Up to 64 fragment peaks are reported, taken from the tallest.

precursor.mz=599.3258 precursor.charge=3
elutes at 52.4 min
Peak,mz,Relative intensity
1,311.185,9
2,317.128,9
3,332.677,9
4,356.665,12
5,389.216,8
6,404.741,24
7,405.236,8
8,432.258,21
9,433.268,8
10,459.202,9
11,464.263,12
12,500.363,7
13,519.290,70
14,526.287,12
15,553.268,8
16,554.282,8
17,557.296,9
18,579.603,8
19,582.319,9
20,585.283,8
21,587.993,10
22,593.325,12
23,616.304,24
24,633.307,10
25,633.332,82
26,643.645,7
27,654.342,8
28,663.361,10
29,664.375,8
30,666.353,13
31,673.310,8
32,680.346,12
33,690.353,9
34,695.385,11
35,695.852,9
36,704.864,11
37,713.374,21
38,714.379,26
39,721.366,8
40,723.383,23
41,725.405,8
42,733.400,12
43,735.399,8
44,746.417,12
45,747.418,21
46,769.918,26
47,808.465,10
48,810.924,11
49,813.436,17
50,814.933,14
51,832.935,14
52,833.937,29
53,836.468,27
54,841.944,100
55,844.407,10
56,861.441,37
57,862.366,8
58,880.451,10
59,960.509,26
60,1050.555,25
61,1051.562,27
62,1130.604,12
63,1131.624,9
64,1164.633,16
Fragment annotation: {"y5+": 553.268, "y6+": 666.353, "y9+": 1050.555, "y10++": 582.319, "y12++": 713.374, "y13++": 769.918, "y15++": 841.944, "b6+": 633.332, "b7+": 746.417, "b8+": 861.441, "b10+": 1130.604, "y12-NH3++": 704.864, "y15-H2O++": 832.935, "b6-NH3+": 616.304, "b8-NH3+": 844.407, "b10-NH3++": 557.296, "precursor-H2O+++": 593.325, "y9+ M+1": 1051.562}
Peptide: ISGLN[+0.9840]FLDIRISTAM[+15.9949]K (leaning)
Observed mass: 1794.956 Da

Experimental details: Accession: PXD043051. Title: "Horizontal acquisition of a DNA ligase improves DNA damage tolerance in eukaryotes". This one is from Adineta vaga. Recorded for this sample: material: whole animal soluble protein extract. The enzyme used for digestion was trypsin. Source instrument: timsTOF Pro.